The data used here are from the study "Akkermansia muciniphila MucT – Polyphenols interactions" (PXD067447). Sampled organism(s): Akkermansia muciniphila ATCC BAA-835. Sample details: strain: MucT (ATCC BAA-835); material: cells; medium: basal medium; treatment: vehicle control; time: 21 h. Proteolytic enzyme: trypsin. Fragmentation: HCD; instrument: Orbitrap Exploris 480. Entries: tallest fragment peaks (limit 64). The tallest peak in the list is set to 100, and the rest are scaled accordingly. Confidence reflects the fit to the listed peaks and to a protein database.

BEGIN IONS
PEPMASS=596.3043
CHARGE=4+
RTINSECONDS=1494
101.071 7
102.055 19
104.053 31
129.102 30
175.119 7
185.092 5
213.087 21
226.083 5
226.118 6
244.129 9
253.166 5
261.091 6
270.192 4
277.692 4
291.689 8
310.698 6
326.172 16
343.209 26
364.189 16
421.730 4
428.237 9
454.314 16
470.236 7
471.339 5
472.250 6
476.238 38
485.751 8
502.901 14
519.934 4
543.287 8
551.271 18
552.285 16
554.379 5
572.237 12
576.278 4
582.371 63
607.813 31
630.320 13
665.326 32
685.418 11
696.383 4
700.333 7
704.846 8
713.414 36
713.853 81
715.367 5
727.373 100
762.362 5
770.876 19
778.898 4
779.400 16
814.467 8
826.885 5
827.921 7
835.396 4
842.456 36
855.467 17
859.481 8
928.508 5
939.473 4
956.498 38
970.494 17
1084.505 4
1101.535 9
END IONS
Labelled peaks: 175.119 -> y1 +R; 343.209 -> y3 +PA; 472.250 -> y4 +E; 543.287 -> y5 +A; 630.320 -> y6 +S; 727.373 -> y7 +P; 364.189 -> y7++; 855.467 -> y8 +K; 428.237 -> y8++; 970.494 -> y9 +D; 485.751 -> y9++; 1101.535 -> y10 +M; 551.271 -> y10++; 607.813 -> y11++ +L; 665.326 -> y12++ +D; 713.853 -> y13++ +P; 476.238 -> y13+++; 770.876 -> y14++ +N; 835.396 -> y15++ +E; 270.192 -> b2 +LR; 454.314 -> b4 +LA; 582.371 -> b5 +Q; 291.689 -> b5++; 713.414 -> b6 +M; 842.456 -> b7 +E; 421.730 -> b7++; 956.498 -> b8 +N; 1084.505 -> y10-NH3; 704.846 -> y13-H2O++; 762.362 -> y14-NH3++; 826.885 -> y15-NH3++; 253.166 -> b2-NH3; 696.383 -> b6-NH3; 939.473 -> b8-NH3; 470.236 -> b8-NH3++; 576.278 -> b10-NH3++; 554.379 -> a5; 685.418 -> a6; 928.508 -> a8; 185.092 -> internal-PS; 213.087 -> internal-PD; 244.129 -> internal-DK; 261.091 -> internal-ME; 326.172 -> internal-PDL; 572.237 -> internal-PDLMD; 700.333 -> internal-PDLMDK; 101.071 -> imm(Q); 102.055 -> imm(E); 104.053 -> imm(M)
Shortlist:
* LRLAQMENPDLMDKPSAEPAR 0.99
Modified residues: none | Mass error: +2.1 ppm | Backbone bonds with an ion: 17 of 20 | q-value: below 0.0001 | From protein: Sel1 domain protein repeat-containing protein (Amuc_2163, B2UPU2) | Location: 441-461 | Protein's organism: Akkermansia muciniphila | Precursor neutral mass: 2381.188 Da